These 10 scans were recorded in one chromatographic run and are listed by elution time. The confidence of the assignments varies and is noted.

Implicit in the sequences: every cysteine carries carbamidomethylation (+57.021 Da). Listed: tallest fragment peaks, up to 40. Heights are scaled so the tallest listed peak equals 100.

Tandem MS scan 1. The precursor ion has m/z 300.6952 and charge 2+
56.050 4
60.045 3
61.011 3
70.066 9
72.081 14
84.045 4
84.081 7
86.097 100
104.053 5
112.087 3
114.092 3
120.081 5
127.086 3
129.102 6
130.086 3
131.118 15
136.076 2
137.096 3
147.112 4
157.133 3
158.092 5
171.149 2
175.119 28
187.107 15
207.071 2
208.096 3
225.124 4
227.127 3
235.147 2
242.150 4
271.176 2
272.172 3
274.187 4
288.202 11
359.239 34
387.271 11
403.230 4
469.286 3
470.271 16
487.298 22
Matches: none found

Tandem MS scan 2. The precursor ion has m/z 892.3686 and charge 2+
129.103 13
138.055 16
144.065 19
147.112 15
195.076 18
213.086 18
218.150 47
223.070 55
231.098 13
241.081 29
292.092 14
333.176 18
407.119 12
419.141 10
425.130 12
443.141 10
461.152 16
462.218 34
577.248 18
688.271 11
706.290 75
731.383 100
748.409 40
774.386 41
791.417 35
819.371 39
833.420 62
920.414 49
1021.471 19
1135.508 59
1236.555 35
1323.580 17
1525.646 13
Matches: unassigned

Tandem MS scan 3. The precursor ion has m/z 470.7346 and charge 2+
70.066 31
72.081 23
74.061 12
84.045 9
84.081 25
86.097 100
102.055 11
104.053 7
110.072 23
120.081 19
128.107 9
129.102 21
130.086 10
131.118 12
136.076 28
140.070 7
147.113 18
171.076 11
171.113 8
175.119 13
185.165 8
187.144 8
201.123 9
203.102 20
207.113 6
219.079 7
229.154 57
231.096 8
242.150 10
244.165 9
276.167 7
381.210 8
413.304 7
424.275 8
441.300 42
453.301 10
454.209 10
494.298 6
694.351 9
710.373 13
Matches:
1) TETDLSFK (prob. 65%)
Peak annotations: 86.097 -> imm. L/I; 84.081 -> imm. K-NH3; 129.102 -> y1-H2O; 203.102 -> a2; 120.081 -> imm. F; 147.113 -> y1; 710.373 -> y6; 74.061 -> a1; 102.055 -> imm. E; 130.086 -> y1-NH3; 84.045 -> imm. E-H2O; 381.210 -> y3; 231.096 -> b2; 494.298 -> y4

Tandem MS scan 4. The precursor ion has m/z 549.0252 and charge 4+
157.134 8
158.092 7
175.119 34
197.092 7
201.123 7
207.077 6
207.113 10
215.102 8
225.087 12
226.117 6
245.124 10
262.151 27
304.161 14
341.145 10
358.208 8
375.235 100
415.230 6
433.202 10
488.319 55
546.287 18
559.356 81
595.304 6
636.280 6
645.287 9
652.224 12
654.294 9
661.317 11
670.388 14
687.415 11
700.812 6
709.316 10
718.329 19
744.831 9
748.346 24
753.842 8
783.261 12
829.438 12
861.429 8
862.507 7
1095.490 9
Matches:
1) QEEFFNLSHCQLATLISR (prob. 55%)
Peak annotations: 375.235 -> y3; 488.319 -> y4; 175.119 -> y1; 262.151 -> y2; 245.124 -> y2-NH3; 358.208 -> y3-NH3; 158.092 -> y1-NH3

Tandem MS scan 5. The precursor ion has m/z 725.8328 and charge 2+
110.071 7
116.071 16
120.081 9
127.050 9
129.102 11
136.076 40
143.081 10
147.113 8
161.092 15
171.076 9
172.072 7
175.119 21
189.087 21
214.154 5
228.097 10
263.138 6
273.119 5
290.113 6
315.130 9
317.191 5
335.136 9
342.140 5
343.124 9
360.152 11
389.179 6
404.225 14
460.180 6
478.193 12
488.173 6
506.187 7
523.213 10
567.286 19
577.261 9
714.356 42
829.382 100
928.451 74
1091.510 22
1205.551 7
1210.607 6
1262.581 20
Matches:
1) STGNYVDFYSAAR (prob. 90%)
Explained intensity: 82% | Bonds covered: 10 of 12
Peak annotations: 829.382 -> y7; 928.451 -> y8; 714.356 -> y6; 136.076 -> imm. Y; 1091.510 -> y9; 189.087 -> b2; 175.119 -> y1; 1262.581 -> y11; 567.286 -> y5; 161.092 -> a2; 404.225 -> y4; 360.152 -> b4; 228.097 -> b3-H2O; 523.213 -> b5; 143.081 -> internal AA; 343.124 -> b4-NH3; 335.136 -> internal GNY; 171.076 -> b2-H2O; 120.081 -> imm. F; 506.187 -> b5-NH3; 172.072 -> internal GN; 1205.551 -> y10; 263.138 -> internal YV; 273.119 -> internal TGN; 317.191 -> y3; 342.140 -> b4-H2O

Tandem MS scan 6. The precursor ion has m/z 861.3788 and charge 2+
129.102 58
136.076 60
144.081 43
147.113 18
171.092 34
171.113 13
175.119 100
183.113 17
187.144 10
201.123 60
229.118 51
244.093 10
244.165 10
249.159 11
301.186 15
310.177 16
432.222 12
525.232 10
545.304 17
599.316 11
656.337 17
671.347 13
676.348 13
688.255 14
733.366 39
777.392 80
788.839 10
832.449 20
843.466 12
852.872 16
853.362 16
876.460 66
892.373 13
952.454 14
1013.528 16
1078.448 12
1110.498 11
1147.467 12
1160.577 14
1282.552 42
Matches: not identified

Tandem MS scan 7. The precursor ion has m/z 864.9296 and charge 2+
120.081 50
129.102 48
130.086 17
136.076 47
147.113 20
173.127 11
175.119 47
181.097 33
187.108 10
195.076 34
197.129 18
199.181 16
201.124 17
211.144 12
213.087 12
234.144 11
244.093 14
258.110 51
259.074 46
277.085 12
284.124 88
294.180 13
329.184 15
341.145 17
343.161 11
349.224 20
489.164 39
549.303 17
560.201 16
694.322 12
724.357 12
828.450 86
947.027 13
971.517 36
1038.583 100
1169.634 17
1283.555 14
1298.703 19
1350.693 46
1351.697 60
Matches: unknown

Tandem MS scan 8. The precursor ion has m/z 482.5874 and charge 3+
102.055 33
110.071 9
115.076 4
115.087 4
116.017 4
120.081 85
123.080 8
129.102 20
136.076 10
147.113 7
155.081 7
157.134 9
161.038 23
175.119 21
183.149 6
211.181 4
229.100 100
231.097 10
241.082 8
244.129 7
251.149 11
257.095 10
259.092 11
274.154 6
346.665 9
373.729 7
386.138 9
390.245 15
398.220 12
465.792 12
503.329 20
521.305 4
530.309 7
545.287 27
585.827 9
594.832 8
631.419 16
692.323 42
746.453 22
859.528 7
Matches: unidentified

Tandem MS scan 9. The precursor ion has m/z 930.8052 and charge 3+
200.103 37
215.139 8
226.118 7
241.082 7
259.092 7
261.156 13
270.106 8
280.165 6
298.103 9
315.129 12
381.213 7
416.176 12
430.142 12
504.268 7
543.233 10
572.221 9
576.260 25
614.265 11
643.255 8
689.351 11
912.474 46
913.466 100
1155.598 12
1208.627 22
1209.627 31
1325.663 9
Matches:
1) AQDTAELFFEDVRLPANALLGEENK (prob. 90%)
Explained intensity: 29% | Bonds covered: 7 of 24 | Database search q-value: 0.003 | Protein: Long-chain specific acyl-CoA dehydrogenase, mitochondrial (Acadl, P51174) | Position in protein: 255-279
Peak annotations: 200.103 -> b2; 576.260 -> y5; 261.156 -> y2; 416.176 -> b4; 1155.598 -> y11; 315.129 -> b3; 689.351 -> y6; 298.103 -> b3-NH3

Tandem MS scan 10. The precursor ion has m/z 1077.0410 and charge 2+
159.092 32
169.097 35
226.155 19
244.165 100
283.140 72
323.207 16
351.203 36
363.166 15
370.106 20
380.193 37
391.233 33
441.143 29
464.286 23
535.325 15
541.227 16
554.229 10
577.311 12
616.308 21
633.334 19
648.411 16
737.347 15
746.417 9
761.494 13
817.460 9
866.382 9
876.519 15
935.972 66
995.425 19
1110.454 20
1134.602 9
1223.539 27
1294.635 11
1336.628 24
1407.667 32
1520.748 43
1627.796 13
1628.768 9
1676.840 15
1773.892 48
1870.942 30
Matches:
1) PANPPGVLALLDEECWFPK (prob. 90%)
Explained intensity: 83% | Bonds covered: 15 of 18
Peak annotations: 244.165 -> y2; 283.140 -> b3; 935.972 -> y16^2; 1773.892 -> y15; 1520.748 -> y12; 380.193 -> b4; 351.203 -> internal PPGV; 169.097 -> b2; 391.233 -> y3; 1407.667 -> y11; 159.092 -> imm. W; 1870.942 -> y16; 1223.539 -> y9; 1336.628 -> y10; 464.286 -> internal PPGVL; 616.308 -> b7-NH3; 1110.454 -> y8; 226.155 -> y2-H2O; 633.334 -> b7; 995.425 -> y7; 363.166 -> b4-NH3; 737.347 -> y5; 535.325 -> internal PPGVLA; 1676.840 -> y14; 577.311 -> y4; 746.417 -> b8; 817.460 -> b9; 866.382 -> y6

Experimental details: Derived from Mus musculus. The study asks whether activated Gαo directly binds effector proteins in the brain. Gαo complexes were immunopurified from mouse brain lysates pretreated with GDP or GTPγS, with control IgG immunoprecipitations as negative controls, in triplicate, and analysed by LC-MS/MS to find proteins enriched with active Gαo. Recorded for this sample: material: whole brain lysate immunoprecipitate; treatment: anti-Gαo IP, GDP; dose: 100 µM nucleotide; extract: gel plug in-gel tryptic digest. Protease for the digest: trypsin. What were the spectra measured on? Q Exactive Plus.